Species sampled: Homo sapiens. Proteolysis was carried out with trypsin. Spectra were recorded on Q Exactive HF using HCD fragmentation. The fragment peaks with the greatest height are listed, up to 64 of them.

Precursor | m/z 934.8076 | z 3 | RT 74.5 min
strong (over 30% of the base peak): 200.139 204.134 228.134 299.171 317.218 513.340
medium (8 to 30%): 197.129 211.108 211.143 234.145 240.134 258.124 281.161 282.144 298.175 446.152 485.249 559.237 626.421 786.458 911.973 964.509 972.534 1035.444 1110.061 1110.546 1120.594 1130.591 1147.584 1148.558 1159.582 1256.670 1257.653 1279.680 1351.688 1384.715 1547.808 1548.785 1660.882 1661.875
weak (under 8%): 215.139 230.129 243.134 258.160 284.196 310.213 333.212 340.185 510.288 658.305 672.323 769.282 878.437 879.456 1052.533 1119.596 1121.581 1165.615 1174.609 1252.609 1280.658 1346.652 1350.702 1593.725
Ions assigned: no ion series assigned
Proposed sequence: no reliable match
Precursor neutral mass: 2801.401 Da